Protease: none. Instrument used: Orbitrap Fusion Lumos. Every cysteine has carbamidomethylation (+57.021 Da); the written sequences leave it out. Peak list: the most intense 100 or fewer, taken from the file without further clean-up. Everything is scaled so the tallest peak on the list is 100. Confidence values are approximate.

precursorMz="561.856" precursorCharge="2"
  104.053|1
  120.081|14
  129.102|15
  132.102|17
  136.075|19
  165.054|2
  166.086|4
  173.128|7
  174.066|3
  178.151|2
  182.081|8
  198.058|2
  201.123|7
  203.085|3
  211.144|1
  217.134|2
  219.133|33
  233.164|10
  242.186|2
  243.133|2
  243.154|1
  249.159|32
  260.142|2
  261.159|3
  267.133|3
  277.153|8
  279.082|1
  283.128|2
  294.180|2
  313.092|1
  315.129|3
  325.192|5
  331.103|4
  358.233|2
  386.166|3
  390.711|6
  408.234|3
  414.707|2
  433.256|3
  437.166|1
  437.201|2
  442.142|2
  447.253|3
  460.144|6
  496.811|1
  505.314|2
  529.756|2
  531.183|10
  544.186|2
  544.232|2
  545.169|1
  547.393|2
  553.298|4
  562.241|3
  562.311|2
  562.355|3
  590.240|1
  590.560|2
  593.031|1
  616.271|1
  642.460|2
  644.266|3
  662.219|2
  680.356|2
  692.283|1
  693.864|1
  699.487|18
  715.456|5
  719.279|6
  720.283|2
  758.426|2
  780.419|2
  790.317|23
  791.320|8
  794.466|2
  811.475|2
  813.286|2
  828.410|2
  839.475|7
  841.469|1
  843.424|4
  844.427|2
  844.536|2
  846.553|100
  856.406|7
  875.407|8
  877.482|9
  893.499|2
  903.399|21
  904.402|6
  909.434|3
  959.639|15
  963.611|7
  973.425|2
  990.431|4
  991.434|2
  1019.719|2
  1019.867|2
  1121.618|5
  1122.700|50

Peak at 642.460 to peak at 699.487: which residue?
Measured gap 57.027 versus residue mass 57.021: a match to glycine (G).

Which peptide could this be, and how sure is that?
* YIFGKRIIL | 98%

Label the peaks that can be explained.
- 846.553: y7
- 1122.700: prec
- 249.159: a2
- 136.075: Imm-Y
- 699.487: y6
- 132.102: y1
- 959.639: y8
- 120.081: Imm-F
- 277.153: b2
- 642.460: y5

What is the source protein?
Arachidonate 5-lipoxygenase-activating protein (ALOX5AP, P20292, Homo sapiens), residues 112 to 120.

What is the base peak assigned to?
At m/z 846.553 the ion is y7, which denotes the last 7 residues (FGKRIIL), charge 1+.